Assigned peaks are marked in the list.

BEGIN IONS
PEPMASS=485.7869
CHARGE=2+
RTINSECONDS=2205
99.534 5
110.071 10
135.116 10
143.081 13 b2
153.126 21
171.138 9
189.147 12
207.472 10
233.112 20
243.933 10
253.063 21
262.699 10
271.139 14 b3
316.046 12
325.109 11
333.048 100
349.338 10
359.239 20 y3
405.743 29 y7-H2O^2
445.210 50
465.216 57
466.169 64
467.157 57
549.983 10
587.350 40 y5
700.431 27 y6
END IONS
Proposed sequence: AAQLLDIAR
Posterior probability: 98%
Lower-ranked matches: none
Mods: none | Calculated mass: 969.5607 Da | Precursor mass error: -1.5 ppm | Share of listed intensity explained: 22% | Protein's organism: Mycolicibacterium smegmatis | Order not fixed by the main ion series: L5-D6, I7-R9

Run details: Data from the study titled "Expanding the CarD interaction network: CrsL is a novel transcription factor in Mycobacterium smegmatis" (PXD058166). In terms of species, the sample is from Mycolicibacterium smegmatis. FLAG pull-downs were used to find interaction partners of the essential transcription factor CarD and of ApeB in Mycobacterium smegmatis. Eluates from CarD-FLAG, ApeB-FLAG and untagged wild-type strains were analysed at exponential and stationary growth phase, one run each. Sample details: material: cells; genotype: ApeB-FLAG; treatment: anhydrotetracycline induction; dose: 10 ng/mL anhydrotetracycline; time: exponential phase (6 h); medium: Middlebrook 7H9 with 0.2% glycerol and 0.05% Tween 80; extract: anti-FLAG immunoprecipitation eluate. Proteins were digested with trypsin. Spectra were recorded on Orbitrap Fusion Lumos using HCD fragmentation.